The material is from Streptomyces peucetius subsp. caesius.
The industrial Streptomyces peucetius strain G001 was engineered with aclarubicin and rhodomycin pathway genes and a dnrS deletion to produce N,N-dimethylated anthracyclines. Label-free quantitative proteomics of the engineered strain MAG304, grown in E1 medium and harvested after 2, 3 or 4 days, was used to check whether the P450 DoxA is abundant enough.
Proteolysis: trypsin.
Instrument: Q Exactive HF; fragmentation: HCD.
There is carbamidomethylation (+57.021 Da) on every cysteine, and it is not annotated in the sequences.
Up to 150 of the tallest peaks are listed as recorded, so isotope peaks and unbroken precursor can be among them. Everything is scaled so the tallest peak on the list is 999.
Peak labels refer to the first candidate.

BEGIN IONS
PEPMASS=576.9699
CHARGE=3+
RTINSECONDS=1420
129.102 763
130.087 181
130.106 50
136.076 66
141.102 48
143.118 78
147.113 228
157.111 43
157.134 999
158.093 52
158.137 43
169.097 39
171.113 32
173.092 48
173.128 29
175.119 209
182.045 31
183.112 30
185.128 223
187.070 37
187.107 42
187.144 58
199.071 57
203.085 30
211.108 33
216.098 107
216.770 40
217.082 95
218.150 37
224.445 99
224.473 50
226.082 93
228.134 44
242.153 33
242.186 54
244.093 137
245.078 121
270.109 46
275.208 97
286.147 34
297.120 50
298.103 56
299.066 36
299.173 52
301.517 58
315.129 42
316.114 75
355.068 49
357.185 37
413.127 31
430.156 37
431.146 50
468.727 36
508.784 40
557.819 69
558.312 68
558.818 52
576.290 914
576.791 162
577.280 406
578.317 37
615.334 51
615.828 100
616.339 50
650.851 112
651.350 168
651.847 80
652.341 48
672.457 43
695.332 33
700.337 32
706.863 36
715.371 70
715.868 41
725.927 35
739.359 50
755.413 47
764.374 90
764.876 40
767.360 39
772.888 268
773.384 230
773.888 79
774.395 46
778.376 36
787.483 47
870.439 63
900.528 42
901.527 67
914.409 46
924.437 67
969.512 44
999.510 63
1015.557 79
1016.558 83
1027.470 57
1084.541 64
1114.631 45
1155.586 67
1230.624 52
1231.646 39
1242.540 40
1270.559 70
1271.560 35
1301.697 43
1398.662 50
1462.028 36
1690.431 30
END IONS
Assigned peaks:
| m/z | ion |
|---|---|
| 147.113 | y1 +K |
| 275.208 | y2 +K |
| 672.457 | y6 |
| 787.483 | y7 +N(+0.98) |
| 901.527 | y8 +N |
| 1016.558 | y9 +D |
| 508.784 | y9++ |
| 558.312 | y10++ +V |
| 1230.624 | y11 +D |
| 615.828 | y11++ |
| 1301.697 | y12 +A |
| 651.350 | y12++ |
| 772.888 | y14++ +NE |
| 185.128 | b2 +AL |
| 299.173 | b3 +N |
| 1270.559 | b12 |
| 129.102 | y1-H2O |
| 130.087 | y1-NH3 |
| 999.510 | y9-NH3 |
| 706.863 | y13-H2O++ |
| 764.374 | y14-NH3++ |
| 695.332 | b7-H2O |
| 157.134 | a2 |
| 242.153 | internal GAL |
| 297.120 | internal NEA-H2O |
| 298.103 | internal EAD-H2O |
| 315.129 | internal NEA |
| 316.114 | internal EAD |
| 430.156 | internal NEAD |
| 130.106 | y1-H2O 13C |
| 158.137 | a2 13C |
| 558.818 | y10++ 13C |
| 651.847 | y12++ 13C |
| 764.876 | y14-NH3++ 13C |
| 773.384 | y14++ 13C |
| 773.888 | y14++ 13C2 |
| 774.395 | y14++ 13C3 |
| 1271.560 | b12 13C |
Proposed peptide: ALNEADVDNN(+0.98)RGALKK
Posterior probability: 95%
Other possibilities: n/a
Mods: deamidation on N10 | Molecular formula: C71H121N23O27 | Monoisotopic mass: 1727.8802 Da | Precursor error: +4.4 ppm | Intensity explained: 48% | Source protein: Small ribosomal subunit protein uS9 (rpsI, A0ABY6IA84) | Residues: 125-140 | Species: Streptomyces peucetius | Precursor neutral mass: 1727.888 Da